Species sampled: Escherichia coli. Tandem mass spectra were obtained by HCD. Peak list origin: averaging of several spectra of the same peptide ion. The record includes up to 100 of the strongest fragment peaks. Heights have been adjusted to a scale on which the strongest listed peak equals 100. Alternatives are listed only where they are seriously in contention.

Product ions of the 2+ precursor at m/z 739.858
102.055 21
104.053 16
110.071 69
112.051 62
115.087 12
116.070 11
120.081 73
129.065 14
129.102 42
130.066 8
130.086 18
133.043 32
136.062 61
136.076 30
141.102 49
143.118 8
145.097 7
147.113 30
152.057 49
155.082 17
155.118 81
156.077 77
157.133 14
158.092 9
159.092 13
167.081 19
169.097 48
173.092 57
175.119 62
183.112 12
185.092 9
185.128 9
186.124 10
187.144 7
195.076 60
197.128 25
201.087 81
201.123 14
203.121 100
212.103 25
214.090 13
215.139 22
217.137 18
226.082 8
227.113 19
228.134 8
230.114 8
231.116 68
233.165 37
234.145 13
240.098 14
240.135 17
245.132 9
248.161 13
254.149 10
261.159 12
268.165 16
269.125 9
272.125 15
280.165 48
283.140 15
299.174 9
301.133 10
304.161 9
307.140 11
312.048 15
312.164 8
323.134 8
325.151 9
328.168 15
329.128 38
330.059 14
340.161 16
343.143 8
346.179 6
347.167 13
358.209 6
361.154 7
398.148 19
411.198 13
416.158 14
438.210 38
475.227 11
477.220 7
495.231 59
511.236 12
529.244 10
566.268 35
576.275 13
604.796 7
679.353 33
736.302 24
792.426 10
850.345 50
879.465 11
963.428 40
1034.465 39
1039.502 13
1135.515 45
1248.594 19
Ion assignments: 104.05 -> imm. M | 133.04 -> imm. C(cam) | 158.09 -> y_1-NH3 | 175.12 -> y_1 | 203.12 -> a_2 | 231.12 -> b_2 | 299.17 -> internal-ALN | 328.17 -> internal-MLT-H2O | 346.18 -> internal-MLT | 347.17 -> y_3 | 475.23 -> y_4 | 576.28 -> y_5 | 736.30 -> y_6 | 850.35 -> y_7 | 963.43 -> y_8 | 1034.47 -> y_9 | 1135.52 -> y_10 | 1248.59 -> y_11
Putative peptide: VMLTALNC[Carbamidomethyl]TQGDR (firm)
PTMs: carbamidomethylation on C8 | Chemical formula: C59H103N19O21S2 | Monoisotopic mass: 1477.7017 Da | Cleavages seen: 10 of 12 | Stretches of unproven order: V1-M2, G11-D12